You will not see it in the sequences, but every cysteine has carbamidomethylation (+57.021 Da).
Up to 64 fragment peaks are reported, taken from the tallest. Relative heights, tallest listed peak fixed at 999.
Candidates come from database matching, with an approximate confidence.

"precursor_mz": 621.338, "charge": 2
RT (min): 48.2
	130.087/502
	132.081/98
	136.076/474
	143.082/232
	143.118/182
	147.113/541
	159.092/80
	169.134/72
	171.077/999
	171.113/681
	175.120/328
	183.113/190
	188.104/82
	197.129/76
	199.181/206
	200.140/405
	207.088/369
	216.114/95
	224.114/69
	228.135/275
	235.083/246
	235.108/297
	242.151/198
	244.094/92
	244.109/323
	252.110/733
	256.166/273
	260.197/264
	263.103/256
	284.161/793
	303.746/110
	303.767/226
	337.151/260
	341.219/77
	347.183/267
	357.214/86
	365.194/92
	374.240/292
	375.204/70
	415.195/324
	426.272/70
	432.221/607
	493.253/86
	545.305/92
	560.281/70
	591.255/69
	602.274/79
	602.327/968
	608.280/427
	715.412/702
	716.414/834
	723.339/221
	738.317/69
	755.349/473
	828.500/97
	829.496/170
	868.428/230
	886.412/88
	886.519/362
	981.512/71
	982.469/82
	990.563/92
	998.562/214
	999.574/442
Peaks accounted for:
252.110: b2+
147.113: y1+
130.087: y1-NH3+
755.349: b6+
608.280: b5+
374.240: y3+
347.183: b3-H2O+
260.197: y2+
235.083: b2-NH3+
868.428: b7+
365.194: b3+
990.563: y8+
493.253: b4+
357.214: y3-NH3+
982.469: b8+
341.219: internal INI
375.204: internal FIN
738.317: b6-NH3+
224.114: a2+
591.255: b5-NH3+
Match: HNLQDFINIK - very high
Calculated monoisotopic mass: 1240.6564 Da | Explained intensity: 27% | Source protein: Microtubule associated protein 1B (MAP1B, A0A9L0TGU3) | Protein's organism: Equus caballus | Precursor neutral mass: 1240.661 Da | Stretches of unproven order: H1-N2

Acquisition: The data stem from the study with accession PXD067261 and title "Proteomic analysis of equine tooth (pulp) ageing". The sample was sourced from Equus caballus. Label-free proteomics of horse cheek tooth dental pulp to characterise protein changes with ageing and dental disease. Teeth came from mature adult, old healthy and diseased (apical infection) horses, with old healthy teeth as age-matched controls for disease. Peptides were generated by digestion with trypsin. The mass spectrometer used for acquisition was Q Exactive HF.